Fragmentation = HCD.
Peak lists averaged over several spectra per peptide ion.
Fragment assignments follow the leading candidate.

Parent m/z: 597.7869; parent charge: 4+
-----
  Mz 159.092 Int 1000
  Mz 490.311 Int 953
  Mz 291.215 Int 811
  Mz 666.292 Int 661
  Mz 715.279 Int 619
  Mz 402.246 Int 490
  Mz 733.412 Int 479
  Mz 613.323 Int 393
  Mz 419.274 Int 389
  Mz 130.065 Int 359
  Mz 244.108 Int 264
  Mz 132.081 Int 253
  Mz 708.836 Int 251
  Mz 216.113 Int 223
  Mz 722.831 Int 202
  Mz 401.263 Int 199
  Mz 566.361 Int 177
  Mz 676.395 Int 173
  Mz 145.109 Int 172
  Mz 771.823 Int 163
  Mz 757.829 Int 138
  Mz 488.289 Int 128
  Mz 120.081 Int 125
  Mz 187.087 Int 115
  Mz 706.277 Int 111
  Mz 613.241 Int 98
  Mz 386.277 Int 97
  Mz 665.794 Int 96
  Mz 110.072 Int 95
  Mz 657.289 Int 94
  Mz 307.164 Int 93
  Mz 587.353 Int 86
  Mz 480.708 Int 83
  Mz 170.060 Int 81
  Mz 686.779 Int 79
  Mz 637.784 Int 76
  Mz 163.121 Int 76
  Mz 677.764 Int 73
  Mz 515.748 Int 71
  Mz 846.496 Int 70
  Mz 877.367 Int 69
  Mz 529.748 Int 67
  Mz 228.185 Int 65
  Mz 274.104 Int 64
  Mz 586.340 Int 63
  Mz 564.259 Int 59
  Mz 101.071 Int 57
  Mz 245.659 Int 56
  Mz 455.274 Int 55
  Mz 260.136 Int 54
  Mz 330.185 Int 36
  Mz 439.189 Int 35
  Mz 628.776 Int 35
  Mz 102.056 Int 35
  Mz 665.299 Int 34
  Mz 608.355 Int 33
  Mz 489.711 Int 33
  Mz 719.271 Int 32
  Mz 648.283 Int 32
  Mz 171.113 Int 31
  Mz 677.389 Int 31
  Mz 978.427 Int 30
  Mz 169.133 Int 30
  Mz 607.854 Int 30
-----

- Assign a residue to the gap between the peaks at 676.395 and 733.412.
  It works out to 57.017, which fits glycine (G) (residue mass 57.021).

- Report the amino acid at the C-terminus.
  Lysine, K.

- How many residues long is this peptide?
  18 amino acid residues.

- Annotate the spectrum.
  m/z 101.07: imm Q
m/z 102.06: imm E
m/z 145.11: cleaved tag
m/z 159.09: imm W
m/z 171.11: internal-GL
m/z 216.11: internal-GW-CO
m/z 244.11: internal-GW
m/z 245.66: y3^2
m/z 260.14: b1
m/z 274.10: internal-SEG
m/z 291.22: y1
m/z 307.16: b4-H3PO4^2
m/z 330.19: y4-NH3^2
m/z 401.26: y2-H2O
m/z 402.25: y2-NH3
m/z 419.27: y2
m/z 439.19: b6-H2O^2
m/z 489.71: b7-H2O^2
m/z 490.31: y3
m/z 529.75: b8-H3PO4^2
m/z 613.24: b9-H2O^2
m/z 613.32: b4-H3PO4
m/z 637.78: b10-H3PO4^2
m/z 666.29: b11-H3PO4^2
m/z 676.40: y4
m/z 677.39: y4 iso1
m/z 677.76: b10-H2O^2
m/z 706.28: b11-H2O^2
m/z 715.28: b11^2
m/z 722.83: b12-H3PO4^2
m/z 733.41: y5
m/z 771.82: b12^2
m/z 846.50: y6
m/z 877.37: b6-H2O
m/z 978.43: b7-H2O

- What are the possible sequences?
  [+144.1021]-DRQS[+79.9663]PSTC[+57.0215]SEGLLGWAQK[+144.1021] (confidence 0.98)